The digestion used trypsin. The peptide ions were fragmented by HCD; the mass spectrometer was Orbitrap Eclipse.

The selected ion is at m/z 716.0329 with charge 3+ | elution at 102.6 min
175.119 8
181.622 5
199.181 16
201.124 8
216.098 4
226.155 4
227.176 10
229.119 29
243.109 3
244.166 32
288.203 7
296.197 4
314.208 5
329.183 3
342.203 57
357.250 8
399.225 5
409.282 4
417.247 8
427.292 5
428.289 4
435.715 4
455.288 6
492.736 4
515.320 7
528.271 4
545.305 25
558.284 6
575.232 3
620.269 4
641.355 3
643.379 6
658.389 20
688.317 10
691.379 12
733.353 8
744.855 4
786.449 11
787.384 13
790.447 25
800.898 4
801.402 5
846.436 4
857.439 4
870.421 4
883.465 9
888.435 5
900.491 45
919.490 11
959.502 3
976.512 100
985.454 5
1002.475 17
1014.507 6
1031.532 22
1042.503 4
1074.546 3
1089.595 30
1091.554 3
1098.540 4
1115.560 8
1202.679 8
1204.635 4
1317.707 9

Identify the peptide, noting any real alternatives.
#1 DSDKELVTNLMNQIQELR: very strong

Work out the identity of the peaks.
175.119 -> y1 | 288.203 -> y2 | 417.247 -> y3 | 545.305 -> y4 | 658.389 -> y5 | 786.449 -> y6 | 900.491 -> y7 | 1031.532 -> y8 | 575.232 -> b5 | 688.317 -> b6 | 787.384 -> b7 | 888.435 -> b8 | 1002.475 -> b9 | 1115.560 -> b10 | 558.284 -> b10++ | 744.855 -> b13++ | 801.402 -> b14++ | 883.465 -> y7-NH3 | 1014.507 -> y8-NH3 | 870.421 -> b8-H2O | 435.715 -> b8-H2O++ | 985.454 -> b9-NH3 | 492.736 -> b9-H2O++ | 1098.540 -> b10-NH3 | 296.197 -> internal-LVT-H2O | 314.208 -> internal-LVT | 329.183 -> internal-TNL
Probably mixed in: IDLLGEFQSALPK/2 at m/z 715.90, with 229.119 -> b2 | 244.166 -> y2 | 342.203 -> b3 | 357.250 -> y3 | 428.289 -> y4 | 455.288 -> b4 | 515.320 -> y5 | 641.355 -> b6 | 643.379 -> y6 | 790.447 -> y7 | 919.490 -> y8 | 976.512 -> y9 | 1074.546 -> b10 | 1089.595 -> y10 | 1202.679 -> y11 | 1317.707 -> y12